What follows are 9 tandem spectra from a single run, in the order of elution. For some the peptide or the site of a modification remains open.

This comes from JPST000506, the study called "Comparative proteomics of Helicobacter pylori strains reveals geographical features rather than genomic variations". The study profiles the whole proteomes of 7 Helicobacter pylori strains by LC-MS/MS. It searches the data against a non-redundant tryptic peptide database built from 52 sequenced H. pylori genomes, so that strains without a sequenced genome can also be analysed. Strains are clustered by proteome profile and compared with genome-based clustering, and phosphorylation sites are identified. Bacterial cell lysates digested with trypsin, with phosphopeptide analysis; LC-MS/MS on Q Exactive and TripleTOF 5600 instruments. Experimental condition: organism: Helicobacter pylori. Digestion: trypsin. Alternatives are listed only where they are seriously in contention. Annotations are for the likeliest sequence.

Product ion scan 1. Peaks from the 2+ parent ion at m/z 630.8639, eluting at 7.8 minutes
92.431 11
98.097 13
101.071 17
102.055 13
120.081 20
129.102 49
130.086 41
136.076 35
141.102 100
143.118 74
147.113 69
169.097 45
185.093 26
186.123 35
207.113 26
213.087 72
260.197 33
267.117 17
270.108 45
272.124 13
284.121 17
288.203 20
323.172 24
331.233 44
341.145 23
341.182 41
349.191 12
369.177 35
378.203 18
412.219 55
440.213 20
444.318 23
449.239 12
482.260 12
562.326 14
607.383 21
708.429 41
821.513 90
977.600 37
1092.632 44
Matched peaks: y1 +K at 147.113; y2 +L at 260.197; y3 +A at 331.233; y4 +I at 444.318; y5 +Y at 607.383; y6 +T at 708.429; y7 +L at 821.513; y9 +GV at 977.600; y10 +D at 1092.632; b2 +AP at 169.097; b3 +D at 284.121; b4 +G at 341.145; b5 +V at 440.213; y1-H2O at 129.102; y1-NH3 at 130.086; a2 at 141.102; a5 at 412.219; PD-CO internal at 185.093; PD internal at 213.087; PDG internal at 270.108; DGV internal at 272.124; PDGV internal at 369.177; LTY internal at 378.203; TYIA internal at 449.239; PDGVL internal at 482.260; Imm-Y at 136.076
Best match: APDGVLTYIALK
ID confidence: 0.99
Monoisotopic mass: 1259.7125 Da | Precursor neutral mass: 1259.713 Da

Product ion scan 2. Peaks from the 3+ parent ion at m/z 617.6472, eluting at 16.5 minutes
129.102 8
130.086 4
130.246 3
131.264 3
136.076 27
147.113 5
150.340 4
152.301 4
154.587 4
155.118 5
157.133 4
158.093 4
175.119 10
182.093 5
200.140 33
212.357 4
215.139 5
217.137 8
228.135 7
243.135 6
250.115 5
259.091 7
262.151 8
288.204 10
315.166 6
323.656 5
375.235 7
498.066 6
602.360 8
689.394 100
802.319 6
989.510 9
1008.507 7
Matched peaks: y1 +R at 175.119; y2 +S at 262.151; y3 +L at 375.235; y5 +NL at 602.360; y6 +S at 689.394; y1-NH3 at 158.093; b2-H2O at 182.093; NI-CO internal at 200.140; IE-CO internal at 215.139; NI internal at 228.135; IE internal at 243.135; EE internal at 259.091; NIS internal at 315.166; Imm-Y at 136.076
Best match: QAIEEYSNNISNLLSR
ID confidence: 0.90
Monoisotopic mass: 1849.9170 Da | Precursor neutral mass: 1849.920 Da

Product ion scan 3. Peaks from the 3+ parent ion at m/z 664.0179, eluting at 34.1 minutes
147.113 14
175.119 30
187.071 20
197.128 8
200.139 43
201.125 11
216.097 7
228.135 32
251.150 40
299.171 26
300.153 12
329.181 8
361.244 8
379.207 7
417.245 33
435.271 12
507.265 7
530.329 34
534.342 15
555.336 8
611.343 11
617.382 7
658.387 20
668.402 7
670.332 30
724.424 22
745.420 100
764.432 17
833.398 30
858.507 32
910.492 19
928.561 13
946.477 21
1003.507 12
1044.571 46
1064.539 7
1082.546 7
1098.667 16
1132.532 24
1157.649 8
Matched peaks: y1 +R at 175.119; y3 +IE at 417.245; y4 +I at 530.329; y5 +Q at 658.387; y6 +S at 745.420; y7 +I at 858.507; y9 +GE at 1044.571; y10 +L at 1157.649; b2 +LH at 251.150; b3 +Q at 379.207; b4 +Q at 507.265; b5 +Y at 670.332; b6 +Y at 833.398; b7 +L at 946.477; b8 +G at 1003.507; b9 +E at 1132.532; GE internal at 187.071; IS internal at 201.125; SQ internal at 216.097; LGE internal at 300.153; ISQ internal at 329.181
Best match: LHQQYYLGEISQIIER
ID confidence: 0.99
Monoisotopic mass: 1989.0320 Da | Protein match: Ribosomal RNA small subunit methyltransferase I (rsmI, A0A496H5U8) | Precursor neutral mass: 1989.032 Da

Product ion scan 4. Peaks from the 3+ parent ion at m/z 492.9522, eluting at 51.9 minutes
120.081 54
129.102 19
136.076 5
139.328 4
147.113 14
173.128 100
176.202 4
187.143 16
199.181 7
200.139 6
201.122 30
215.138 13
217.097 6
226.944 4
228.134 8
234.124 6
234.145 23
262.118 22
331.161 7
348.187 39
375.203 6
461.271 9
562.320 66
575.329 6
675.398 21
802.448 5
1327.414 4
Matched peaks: y1 +K at 147.113; y2 +S at 234.145; y4 +LN at 461.271; y5 +T at 562.320; y6 +I at 675.398; b2 +TV at 201.122; b3 +F at 348.187; b5 +NL at 575.329; b7 +NL at 802.448; y1-H2O at 129.102; y3-NH3 at 331.161; a2 at 173.128; IT-CO internal at 187.143; NL-CO internal at 200.139; IT internal at 215.138; NL internal at 228.134; FN-CO internal at 234.124; FN internal at 262.118; FNL internal at 375.203; Imm-F at 120.081
Best match: TVFNLNLITLNSK
ID confidence: 0.99
Monoisotopic mass: 1475.8348 Da | Protein match: Tol-Pal system protein TolB (tolB, O25751) | Precursor neutral mass: 1475.835 Da

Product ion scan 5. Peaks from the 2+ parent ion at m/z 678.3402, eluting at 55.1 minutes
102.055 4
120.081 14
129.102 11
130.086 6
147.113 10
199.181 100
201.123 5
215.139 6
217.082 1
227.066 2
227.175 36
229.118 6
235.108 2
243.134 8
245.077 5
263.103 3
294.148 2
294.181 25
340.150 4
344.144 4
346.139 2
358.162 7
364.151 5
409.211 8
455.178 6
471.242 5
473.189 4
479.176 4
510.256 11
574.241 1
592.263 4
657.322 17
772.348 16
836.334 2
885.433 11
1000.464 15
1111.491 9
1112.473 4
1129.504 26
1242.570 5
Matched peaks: y1 +K at 147.113; y2 +F at 294.181; y3 +D at 409.211; y4 +T at 510.256; y5 +F at 657.322; y6 +D at 772.348; y7 +L at 885.433; y8 +D at 1000.464; y9 +E at 1129.504; b2 +LL at 227.175; b4 +ED at 471.242; y1-H2O at 129.102; y1-NH3 at 130.086; y9-H2O at 1111.491; y9-NH3 at 1112.473; a2 at 199.181; DL-CO internal at 201.123; LE-CO internal at 215.139; TD internal at 217.082; ED-H2O internal at 227.066; DL internal at 229.118; DF-CO internal at 235.108; LE internal at 243.134; ED internal at 245.077; DF internal at 263.103; LED-H2O internal at 340.150; DLD internal at 344.144; DFT-H2O internal at 346.139; LED internal at 358.162; DFT internal at 364.151; EDLD internal at 473.189; DFTD internal at 479.176; Imm-E at 102.055; Imm-F at 120.081
Best match: LLEDLDFTDFK
ID confidence: 0.99
Monoisotopic mass: 1354.6656 Da | Protein match: 4-hydroxy-3-methylbut-2-en-1-yl diphosphate synthase (flavodoxin) (ispG, Q9ZLL0) | Precursor neutral mass: 1354.666 Da

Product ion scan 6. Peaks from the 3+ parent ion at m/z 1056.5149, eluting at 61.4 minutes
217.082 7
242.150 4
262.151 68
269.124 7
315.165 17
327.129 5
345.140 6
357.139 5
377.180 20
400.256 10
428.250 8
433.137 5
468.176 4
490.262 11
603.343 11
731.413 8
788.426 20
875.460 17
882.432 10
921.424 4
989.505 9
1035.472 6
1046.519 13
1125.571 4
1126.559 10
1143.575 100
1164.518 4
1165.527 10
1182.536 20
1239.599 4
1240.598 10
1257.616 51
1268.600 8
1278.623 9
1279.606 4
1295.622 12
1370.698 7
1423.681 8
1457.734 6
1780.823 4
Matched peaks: y2 +SR at 262.151; y3 +D at 377.180; y4 +I at 490.262; y5 +L at 603.343; y7 +GA at 731.413; y8 +G at 788.426; y9 +S at 875.460; y10 +N at 989.505; y11 +G at 1046.519; y12 +P at 1143.575; y13 +N at 1257.616; y14 +I at 1370.698; y15 +S at 1457.734; b4 at 315.165; b5 +I at 428.250; b9 at 921.424; b10 +N at 1035.472; b11 +F at 1182.536; b12 +I at 1295.622; b13 +Q at 1423.681; y12-H2O at 1125.571; y12-NH3 at 1126.559; y13-H2O at 1239.599; y13-NH3 at 1240.598; b11-H2O at 1164.518; b11-NH3 at 1165.527; a5 at 400.256; TD internal at 217.082; IQ internal at 242.150; NPG internal at 269.124; QTD-H2O internal at 327.129; QTD internal at 345.140
Best match: SGIGINSYENFIQTDASINPGNSGGALIDSR
ID confidence: 0.99
Monoisotopic mass: 3166.5167 Da | Precursor neutral mass: 3166.523 Da

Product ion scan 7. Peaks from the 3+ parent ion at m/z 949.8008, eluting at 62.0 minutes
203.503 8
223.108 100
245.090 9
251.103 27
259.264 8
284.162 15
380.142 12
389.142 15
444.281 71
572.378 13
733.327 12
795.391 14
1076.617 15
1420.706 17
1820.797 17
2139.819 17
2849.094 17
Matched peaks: y4 at 444.281; y5 +K at 572.378; y9 at 1076.617; b2 +SY at 251.103; b3 +E at 380.142; a2 at 223.108; PVS internal at 284.162
Best match: SYENYEIPVSFVNDNPYLMKPSIK
ID confidence: 0.60
Precursor neutral mass: 2846.381 Da

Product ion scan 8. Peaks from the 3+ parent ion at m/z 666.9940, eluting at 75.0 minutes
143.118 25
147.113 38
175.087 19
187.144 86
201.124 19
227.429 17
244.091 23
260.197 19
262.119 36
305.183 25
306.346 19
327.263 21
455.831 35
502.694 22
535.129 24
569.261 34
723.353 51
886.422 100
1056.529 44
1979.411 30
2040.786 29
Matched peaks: y1 +K at 147.113; y2 +L at 260.197; y6 at 723.353; y7 +Y at 886.422; y9 +GL at 1056.529; b2 +FN at 262.119; NE internal at 244.091; PINED internal at 569.261
Best match: FNPINEDIGLYTMC[+57.0215]ALK
ID confidence: 0.90
Monoisotopic mass: 1997.9591 Da | Precursor neutral mass: 1997.960 Da

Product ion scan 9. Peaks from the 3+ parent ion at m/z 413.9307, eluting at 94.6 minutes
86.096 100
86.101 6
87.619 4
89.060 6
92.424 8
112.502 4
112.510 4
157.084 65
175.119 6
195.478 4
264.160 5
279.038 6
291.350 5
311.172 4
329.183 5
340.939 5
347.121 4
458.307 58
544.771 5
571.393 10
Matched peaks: y1 +R at 175.119; y4 +GII at 458.307; y5 +I at 571.393; b3 +NTI at 329.183; b3-H2O at 311.172; Imm-L/I at 86.096
Best match: NTILQVIGIIR
ID confidence: 0.90
Monoisotopic mass: 1238.7711 Da | Protein match: Protein translocase subunit SecD (secD, O26074) | Precursor neutral mass: 1238.770 Da